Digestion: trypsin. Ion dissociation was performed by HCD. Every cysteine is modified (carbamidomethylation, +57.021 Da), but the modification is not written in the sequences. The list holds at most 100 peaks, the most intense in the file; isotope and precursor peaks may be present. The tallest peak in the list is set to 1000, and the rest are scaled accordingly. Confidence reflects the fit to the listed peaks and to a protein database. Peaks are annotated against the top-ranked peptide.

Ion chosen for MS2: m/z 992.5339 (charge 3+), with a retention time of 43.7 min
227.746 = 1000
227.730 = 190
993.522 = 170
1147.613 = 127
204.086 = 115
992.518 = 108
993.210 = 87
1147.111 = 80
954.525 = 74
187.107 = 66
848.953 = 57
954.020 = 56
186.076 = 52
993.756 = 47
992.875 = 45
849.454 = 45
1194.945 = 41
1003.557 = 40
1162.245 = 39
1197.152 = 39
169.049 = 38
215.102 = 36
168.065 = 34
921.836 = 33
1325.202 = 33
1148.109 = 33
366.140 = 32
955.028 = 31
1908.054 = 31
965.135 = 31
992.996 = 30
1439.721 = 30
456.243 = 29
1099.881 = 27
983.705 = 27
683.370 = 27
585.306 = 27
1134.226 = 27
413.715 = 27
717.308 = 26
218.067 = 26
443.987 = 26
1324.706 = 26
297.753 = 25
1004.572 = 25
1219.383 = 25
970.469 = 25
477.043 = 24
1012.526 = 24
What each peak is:
y16++ 848.953
y18++ +PL 954.020
y19++ +V 1003.557
y22++ +SEA 1147.111
y26++ 1324.706
b2 +DV 215.102
b5 +LGA 456.243
b7 +QV 683.370
a2 187.107
y16++ isotope 849.454
y18++ isotope 954.525
y18++ 2nd isotope 955.028
y22++ isotope 1147.613
y22++ 2nd isotope 1148.109
y26++ isotope 1325.202
Peptide call: DVLGAQVSEAVPLPEHGVSVVFVNLGNTK (probable)
Molecular formula: C133H215N35O42
Monoisotopic mass: 2974.5764 Da
Error: +1.2 ppm
Bond coverage: 7 of 28
Order taken from the database: D1-V2, G4-A5, Q6-V7, S8-A10, P12-L13, P14-K29